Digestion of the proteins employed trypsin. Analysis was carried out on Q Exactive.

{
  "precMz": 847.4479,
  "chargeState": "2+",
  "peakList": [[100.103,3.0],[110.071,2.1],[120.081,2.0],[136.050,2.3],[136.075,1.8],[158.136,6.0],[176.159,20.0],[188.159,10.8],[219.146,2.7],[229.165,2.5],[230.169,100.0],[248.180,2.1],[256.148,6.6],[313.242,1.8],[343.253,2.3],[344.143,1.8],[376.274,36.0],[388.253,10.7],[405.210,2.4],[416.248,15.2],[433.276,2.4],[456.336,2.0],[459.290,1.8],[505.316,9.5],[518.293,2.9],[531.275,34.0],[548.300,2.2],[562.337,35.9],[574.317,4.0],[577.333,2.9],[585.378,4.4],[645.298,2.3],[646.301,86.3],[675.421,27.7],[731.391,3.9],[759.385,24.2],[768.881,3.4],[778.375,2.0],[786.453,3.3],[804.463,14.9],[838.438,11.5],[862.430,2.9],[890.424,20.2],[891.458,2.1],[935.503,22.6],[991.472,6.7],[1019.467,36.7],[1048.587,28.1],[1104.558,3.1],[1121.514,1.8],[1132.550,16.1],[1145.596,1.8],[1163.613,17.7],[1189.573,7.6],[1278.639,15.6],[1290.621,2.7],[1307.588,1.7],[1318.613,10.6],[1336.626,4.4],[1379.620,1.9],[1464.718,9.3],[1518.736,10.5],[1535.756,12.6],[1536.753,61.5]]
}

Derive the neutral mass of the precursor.
M = (m/z − 1.00728) × 2 = 1692.881 Da.

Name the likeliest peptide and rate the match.
1. (+229.16)-WDDIMELGEK(+229.16) (prob. 0.99)

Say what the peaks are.
- intact tag, 230.169
- internal DDI, 344.143
- y1, 376.274
- a1, 388.253
- b1, 416.248
- y2, 505.316
- b2, 531.275
- y3, 562.337
- b3, 646.301
- y4, 675.421
- a4, 731.391
- b4, 759.385
- y5-H2O, 786.453
- y5, 804.463
- prec-H2O²⁺, 838.438
- a5, 862.430
- b5, 890.424
- y6, 935.503
- a6, 991.472
- b6, 1019.467
- y7, 1048.587
- a7, 1104.558
- b7, 1132.550
- y8-H2O, 1145.596
- y8, 1163.613
- b8, 1189.573
- y9, 1278.639
- a9, 1290.621
- b9, 1318.613

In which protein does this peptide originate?
F5/8 type C domain-containing protein (NEMVEDRAFT_v1g160521, A7RMF9), residues 34 to 43.